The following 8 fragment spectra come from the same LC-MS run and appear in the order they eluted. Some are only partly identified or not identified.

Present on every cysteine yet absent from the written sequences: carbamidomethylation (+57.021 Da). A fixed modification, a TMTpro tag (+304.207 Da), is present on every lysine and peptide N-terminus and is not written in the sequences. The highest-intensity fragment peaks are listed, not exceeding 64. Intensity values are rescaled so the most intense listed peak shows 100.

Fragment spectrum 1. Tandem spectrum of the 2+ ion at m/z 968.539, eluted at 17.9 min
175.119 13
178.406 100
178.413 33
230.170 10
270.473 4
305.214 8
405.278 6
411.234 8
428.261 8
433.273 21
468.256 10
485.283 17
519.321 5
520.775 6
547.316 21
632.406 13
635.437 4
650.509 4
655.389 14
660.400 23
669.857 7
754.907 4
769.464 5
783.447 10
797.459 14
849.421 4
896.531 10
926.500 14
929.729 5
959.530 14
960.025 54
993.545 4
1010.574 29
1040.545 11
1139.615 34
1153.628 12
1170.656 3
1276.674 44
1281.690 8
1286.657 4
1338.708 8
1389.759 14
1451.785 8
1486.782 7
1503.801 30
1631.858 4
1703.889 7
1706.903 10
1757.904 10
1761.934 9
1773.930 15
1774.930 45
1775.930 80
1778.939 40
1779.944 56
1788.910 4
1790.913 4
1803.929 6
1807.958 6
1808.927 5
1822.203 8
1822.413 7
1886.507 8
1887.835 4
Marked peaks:
y1 +R: 175.119
y4 +PGV: 428.261
y5 +G: 485.283
y7 +GL: 655.389
y8 +Q: 783.447
y9 +L: 896.531
y10 +N: 1010.574
y11 +E: 1139.615
y12 +H: 1276.674
y13 +L: 1389.759
y14 +N: 1503.801
b1 +Q: 433.273
b2 +N: 547.316
b3 +L: 660.400
b4 +H: 797.459
b5 +E: 926.500
b6 +N: 1040.545
b7 +L: 1153.628
b8 +Q: 1281.690
b9 +G: 1338.708
b9²⁺: 669.857
b10 +L: 1451.785
b11²⁺ +G: 754.907
y4-NH3: 411.234
y5-NH3: 468.256
y10-NH3: 993.545
y14-NH3: 1486.782
a1: 405.278
a2: 519.321
a3: 632.406
a4: 769.464
precursor-H2O²⁺: 959.530
precursor-NH3²⁺: 960.025
intact tag: 305.214
Sequence: QNLHENLQGLGPGVR
How sure: very high

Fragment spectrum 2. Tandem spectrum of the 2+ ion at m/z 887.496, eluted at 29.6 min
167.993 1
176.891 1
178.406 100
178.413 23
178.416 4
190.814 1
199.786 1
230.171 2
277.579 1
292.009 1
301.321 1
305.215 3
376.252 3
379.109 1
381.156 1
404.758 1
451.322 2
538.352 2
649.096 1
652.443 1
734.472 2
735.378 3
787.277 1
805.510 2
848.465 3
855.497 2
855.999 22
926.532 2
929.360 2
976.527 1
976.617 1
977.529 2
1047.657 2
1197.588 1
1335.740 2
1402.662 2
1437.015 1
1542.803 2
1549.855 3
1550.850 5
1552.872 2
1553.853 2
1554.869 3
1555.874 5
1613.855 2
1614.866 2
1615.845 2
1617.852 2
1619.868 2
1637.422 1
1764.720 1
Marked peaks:
y1 +K: 451.322
y2 +S: 538.352
y6: 926.532
b1 +A: 376.252
b4 +CQA: 735.378
b5 +L: 848.465
b7 +GA: 976.527
y4-CH4SO: 734.472
y5-CH4SO: 805.510
precursor-CH4SO²⁺: 855.497
intact tag: 305.215
Sequence: ACQALGAM(ox)LSK
How sure: high

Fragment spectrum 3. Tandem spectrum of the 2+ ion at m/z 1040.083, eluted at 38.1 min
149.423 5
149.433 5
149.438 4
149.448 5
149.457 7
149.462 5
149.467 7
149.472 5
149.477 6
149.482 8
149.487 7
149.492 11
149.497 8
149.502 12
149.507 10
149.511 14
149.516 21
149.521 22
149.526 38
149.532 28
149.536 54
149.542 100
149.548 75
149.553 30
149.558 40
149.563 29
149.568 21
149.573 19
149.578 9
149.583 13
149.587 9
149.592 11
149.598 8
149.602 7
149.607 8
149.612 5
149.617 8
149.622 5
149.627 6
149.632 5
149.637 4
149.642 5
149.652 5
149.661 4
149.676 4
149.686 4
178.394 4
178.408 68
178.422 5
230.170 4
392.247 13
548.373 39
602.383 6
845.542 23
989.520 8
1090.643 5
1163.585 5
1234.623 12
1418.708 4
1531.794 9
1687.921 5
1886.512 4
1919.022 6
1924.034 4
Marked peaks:
y2 +PK: 548.373
y5 +PSL: 845.542
y8 +SSA: 1090.643
y14: 1687.921
b1 +S: 392.247
b3 +PL: 602.383
b7: 989.520
b9 +SS: 1163.585
b10 +A: 1234.623
b12 +PS: 1418.708
b13 +L: 1531.794
Sequence: SPLSQGDSSAPSLPK
How sure: high

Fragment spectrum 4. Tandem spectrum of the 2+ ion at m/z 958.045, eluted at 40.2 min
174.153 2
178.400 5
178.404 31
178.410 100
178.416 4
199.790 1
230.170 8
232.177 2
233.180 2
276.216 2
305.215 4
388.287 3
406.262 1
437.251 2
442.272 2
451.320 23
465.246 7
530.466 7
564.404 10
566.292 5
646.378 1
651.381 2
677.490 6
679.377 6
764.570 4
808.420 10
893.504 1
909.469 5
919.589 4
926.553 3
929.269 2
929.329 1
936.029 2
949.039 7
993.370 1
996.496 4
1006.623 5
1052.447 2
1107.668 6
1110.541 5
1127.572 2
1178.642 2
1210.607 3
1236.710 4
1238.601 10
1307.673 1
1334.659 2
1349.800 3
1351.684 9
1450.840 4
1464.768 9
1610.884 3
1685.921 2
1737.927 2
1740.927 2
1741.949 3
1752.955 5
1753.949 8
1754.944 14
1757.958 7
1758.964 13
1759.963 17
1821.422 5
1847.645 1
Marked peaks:
y1 +K: 451.320
y2 +L: 564.404
y3 +L: 677.490
y5 +NQ: 919.589
y6 +S: 1006.623
y7 +T: 1107.668
y8 +E: 1236.710
y9 +L: 1349.800
y10 +T: 1450.840
b1 +C: 465.246
b2 +T: 566.292
b3 +L: 679.377
b4 +E: 808.420
b5 +T: 909.469
b6 +S: 996.496
b7 +N: 1110.541
b8 +Q: 1238.601
b9 +L: 1351.684
b10 +L: 1464.768
b9-NH3: 1334.659
a1: 437.251
a3: 651.381
a8: 1210.607
precursor-H2O²⁺: 949.039
intact tag: 305.215
Sequence: CTLETSNQLLK
How sure: very high

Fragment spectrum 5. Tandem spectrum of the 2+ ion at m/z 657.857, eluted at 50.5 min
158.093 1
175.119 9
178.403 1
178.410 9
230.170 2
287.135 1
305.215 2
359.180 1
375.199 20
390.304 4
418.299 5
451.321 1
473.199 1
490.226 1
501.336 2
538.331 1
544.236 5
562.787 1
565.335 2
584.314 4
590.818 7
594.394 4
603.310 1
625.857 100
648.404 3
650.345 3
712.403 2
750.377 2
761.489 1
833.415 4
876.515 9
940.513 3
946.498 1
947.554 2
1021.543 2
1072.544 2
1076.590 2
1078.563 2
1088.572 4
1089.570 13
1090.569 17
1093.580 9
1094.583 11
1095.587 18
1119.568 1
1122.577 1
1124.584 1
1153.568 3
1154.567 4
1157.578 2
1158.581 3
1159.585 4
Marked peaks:
y1 +R: 175.119
y3 +AE: 375.199
y4 +D: 490.226
y5 +L: 603.310
y6 +F: 750.377
b1 +L: 418.299
b2 +M(ox): 565.335
b3 +F: 712.403
b5 +LD: 940.513
y1-NH3: 158.093
y2-NH3: 287.135
y4-NH3: 473.199
y7-CH4SO: 833.415
b2-CH4SO: 501.336
b3-CH4SO: 648.404
b4-CH4SO: 761.489
b5-CH4SO: 876.515
b6-CH4SO: 947.554
b7-CH4SO: 1076.590
b7-H2O: 1122.577
a1: 390.304
precursor-CH4SO²⁺: 625.857
intact tag: 305.215
Sequence: LM(ox)FLDAER
How sure: very high

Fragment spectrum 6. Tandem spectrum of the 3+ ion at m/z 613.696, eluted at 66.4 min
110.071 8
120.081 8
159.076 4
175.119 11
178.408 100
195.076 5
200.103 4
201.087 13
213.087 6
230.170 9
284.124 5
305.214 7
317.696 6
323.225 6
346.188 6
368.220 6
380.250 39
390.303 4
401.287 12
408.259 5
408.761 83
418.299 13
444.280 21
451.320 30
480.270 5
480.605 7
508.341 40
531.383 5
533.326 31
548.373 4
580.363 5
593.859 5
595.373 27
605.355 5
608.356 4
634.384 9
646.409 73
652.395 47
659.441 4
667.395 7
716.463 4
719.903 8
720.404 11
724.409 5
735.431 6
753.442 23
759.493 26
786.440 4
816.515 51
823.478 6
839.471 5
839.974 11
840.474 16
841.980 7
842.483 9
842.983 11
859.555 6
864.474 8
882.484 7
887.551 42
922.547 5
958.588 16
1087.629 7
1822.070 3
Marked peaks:
y1 +R: 175.119
y3 +LI: 401.287
y6 +AHD: 724.409
y7 +V: 823.478
y8 +V: 922.547
b3²⁺ +DRD: 346.188
b8²⁺: 593.859
b10²⁺ +HD: 719.903
b4-H2O: 786.440
imm(H): 110.071
intact tag: 305.214
b10²⁺+i: 720.404
Sequence: DRDLLVVAHDLIR
How sure: moderate

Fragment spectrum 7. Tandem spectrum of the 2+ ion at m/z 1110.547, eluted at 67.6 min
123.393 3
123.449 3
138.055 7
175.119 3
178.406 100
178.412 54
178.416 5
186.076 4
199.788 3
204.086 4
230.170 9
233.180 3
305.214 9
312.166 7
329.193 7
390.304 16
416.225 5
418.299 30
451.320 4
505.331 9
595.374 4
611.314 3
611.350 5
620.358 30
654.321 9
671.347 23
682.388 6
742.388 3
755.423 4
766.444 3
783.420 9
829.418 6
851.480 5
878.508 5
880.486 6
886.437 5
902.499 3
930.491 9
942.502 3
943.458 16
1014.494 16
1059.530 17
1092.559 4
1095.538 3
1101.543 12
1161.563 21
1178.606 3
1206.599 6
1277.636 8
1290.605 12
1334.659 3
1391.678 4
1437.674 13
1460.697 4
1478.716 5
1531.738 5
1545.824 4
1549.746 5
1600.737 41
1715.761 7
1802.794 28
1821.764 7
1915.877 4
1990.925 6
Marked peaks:
y1 +R: 175.119
y3 +PG: 329.193
y4 +S: 416.225
y7 +PGT: 671.347
y8 +A: 742.388
y9 +S: 829.418
y10 +G: 886.437
y11 +G: 943.458
y12 +A: 1014.494
y13 +F: 1161.563
y14 +E: 1290.605
y15 +F: 1437.674
y16 +Y: 1600.737
y17 +D: 1715.761
y18 +S: 1802.794
b1 +I: 418.299
b2 +S: 505.331
b3 +D: 620.358
b4 +Y: 783.420
b5 +F: 930.491
b6 +E: 1059.530
b7 +F: 1206.599
b8 +A: 1277.636
b9 +G: 1334.659
b10 +G: 1391.678
b11 +S: 1478.716
b12 +A: 1549.746
y3-NH3: 312.166
y7-NH3: 654.321
b11-H2O: 1460.697
b12-H2O: 1531.738
a1: 390.304
a4: 755.423
a5: 902.499
a7: 1178.606
precursor-H2O²⁺: 1101.543
intact tag: 305.214
Sequence: ISDYFEFAGGSAPGTSPGR
How sure: very high

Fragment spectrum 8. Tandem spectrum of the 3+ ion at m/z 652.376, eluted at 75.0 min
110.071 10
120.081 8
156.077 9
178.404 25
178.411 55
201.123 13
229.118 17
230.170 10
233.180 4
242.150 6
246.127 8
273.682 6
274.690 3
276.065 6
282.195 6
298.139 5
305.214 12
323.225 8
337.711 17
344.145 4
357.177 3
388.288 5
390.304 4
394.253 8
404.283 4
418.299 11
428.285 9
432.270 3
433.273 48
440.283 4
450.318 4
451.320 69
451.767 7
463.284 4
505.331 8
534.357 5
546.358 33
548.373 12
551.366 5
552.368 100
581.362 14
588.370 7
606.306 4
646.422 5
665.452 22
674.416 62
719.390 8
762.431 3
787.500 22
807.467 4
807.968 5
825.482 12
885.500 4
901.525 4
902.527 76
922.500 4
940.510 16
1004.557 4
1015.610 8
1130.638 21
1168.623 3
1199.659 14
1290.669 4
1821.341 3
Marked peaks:
y1 +K: 451.320
y2 +T: 552.368
y3 +L: 665.452
y4 +C: 825.482
y5 +D: 940.510
y7 +DI: 1168.623
b1 +Q: 433.273
b2 +L: 546.358
b3 +Q: 674.416
b4 +I: 787.500
b5 +D: 902.527
b6 +I: 1015.610
b7 +D: 1130.638
b8 +C: 1290.669
y2-H2O: 534.357
y4-H2O: 807.467
y5-H2O: 922.500
b5-NH3: 885.500
a3: 646.422
internal ID-CO: 201.123
internal ID: 229.118
internal LQ: 242.150
internal DC: 276.065
internal DID: 344.145
internal QID: 357.177
intact tag: 305.214
Sequence: QLQIDIDCLTK
How sure: very high

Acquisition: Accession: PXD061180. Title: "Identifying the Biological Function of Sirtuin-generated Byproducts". Organism(s): Homo sapiens. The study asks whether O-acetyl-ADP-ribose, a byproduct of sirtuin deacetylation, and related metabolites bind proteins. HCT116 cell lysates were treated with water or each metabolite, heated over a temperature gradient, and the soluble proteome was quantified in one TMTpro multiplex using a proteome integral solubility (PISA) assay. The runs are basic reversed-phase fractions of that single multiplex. Sample conditions: strain: HCT116; material: cell lysate; extract: soluble fraction after 48-58 °C heat gradient; multiplexed treatments: water control, O-acetyl-ADP-ribose, ADP-ribose, nicotinamide, NAD, AMP (1 mM each). The enzyme used for digestion was trypsin. Mass spectrometer: Orbitrap Fusion Lumos. Fragmentation method: HCD.